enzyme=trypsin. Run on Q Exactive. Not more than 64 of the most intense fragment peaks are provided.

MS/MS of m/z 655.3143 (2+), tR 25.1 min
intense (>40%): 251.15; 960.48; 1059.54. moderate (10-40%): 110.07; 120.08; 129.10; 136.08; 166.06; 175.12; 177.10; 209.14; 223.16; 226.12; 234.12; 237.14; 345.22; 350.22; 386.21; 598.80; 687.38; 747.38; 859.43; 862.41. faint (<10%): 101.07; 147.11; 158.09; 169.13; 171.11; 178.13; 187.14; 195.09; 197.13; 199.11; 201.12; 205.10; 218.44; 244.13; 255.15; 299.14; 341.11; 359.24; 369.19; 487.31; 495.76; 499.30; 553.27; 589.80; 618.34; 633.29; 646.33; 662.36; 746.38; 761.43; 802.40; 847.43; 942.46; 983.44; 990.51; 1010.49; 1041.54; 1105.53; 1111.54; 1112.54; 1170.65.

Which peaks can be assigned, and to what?
y1 at 175.12 | y3 at 359.24 | y5 at 618.34 | y6 at 747.38 | y7 at 862.41 | y8 at 990.51 | y8 2+ at 495.76 | y9 at 1105.53 | y9 2+ at 553.27 | b2 at 205.10 | y1-NH3 at 158.09 | a2 at 177.10 | immonium Q at 101.07 | immonium F at 120.08

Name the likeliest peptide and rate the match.
1. GFDKDEMQAIR | almost certain

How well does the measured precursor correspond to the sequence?
A theoretical m/z of 655.3139 puts the error at +0.6 ppm.

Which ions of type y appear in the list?
y1, y3, y5, y6, y7, y8 and y9.

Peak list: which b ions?
b2.

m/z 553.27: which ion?
The m/z 553.27 peak is y9 2+, meaning the last 9 residues (DKDEMQAIR), charge 2+.